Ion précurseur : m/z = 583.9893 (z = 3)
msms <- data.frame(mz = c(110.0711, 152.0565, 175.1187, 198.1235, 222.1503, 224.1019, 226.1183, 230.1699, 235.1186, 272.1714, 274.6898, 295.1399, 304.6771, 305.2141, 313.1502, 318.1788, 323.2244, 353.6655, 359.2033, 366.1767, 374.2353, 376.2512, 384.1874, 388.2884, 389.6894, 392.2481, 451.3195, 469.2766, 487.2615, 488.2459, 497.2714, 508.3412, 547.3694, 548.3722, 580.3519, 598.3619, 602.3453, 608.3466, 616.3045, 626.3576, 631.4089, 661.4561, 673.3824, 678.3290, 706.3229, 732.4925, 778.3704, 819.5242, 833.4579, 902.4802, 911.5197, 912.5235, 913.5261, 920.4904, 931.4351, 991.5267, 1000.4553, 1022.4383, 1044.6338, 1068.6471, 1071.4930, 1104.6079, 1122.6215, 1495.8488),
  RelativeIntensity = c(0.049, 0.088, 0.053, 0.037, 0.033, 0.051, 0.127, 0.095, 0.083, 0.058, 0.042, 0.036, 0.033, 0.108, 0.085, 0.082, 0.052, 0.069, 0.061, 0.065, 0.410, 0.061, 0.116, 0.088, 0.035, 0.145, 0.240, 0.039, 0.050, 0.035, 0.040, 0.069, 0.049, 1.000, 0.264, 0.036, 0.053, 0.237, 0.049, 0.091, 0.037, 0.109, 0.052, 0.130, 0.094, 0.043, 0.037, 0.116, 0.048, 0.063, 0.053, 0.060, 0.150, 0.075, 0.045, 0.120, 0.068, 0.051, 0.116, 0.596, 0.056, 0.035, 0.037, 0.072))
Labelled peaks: imm. H (110.0711), PQ-CO internal (198.1235), PQ internal (226.1183), PH internal (235.1186), y2++ (274.6898), PQS-H2O internal (295.1399), b3-H3PO4++ (304.6771), whole tag (305.2141), PQS internal (313.1502), b3++ (353.6655), PQSA internal (384.1874), y1 (451.3195), PQSAL internal (497.2714), y2 (548.3722), b3-H3PO4 (608.3466), y3 (661.4561), a3 (678.3290), b3 (706.3229), y4 (732.4925), y5 (819.5242), b5-H3PO4 (833.4579), b6-H3PO4 (920.4904), b5 (931.4351), b7-H3PO4 (991.5267), b6-H2O (1000.4553), y7 (1044.6338), b7-H2O (1071.4930), b8-H3PO4 (1104.6079)
Peptide call: [+304.2071]-S[+79.9663]PHPQSALPK[+304.2071] (0.99)
Mods: a TMTpro tag on the N-terminus, phosphorylation on S1 and a TMTpro tag on K10
Molecular formula: C63[13C]14H127N16[15N]4O23P
Calculated mass: 1748.9472 Da
Mass error: -0.6 ppm
Share of listed intensity explained: 50%
Backbone bonds with an ion: 6 of 9
Protein: Myb-binding protein 1A (Mybbp1a, Q7TPV4)
Species: Mus musculus
Neutral mass: 1748.946 Da
Residues whose order the peaks leave open: S1-H3, P4-Q5

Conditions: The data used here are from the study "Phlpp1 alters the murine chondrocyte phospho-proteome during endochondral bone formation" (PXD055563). Sample: Mus musculus. Sample details: material: chondrocytes; extract: phosphopeptide enriched (Fe-NTA); fraction: 11. Protein cleavage by trypsin. Spectra were acquired on Orbitrap Fusion Lumos.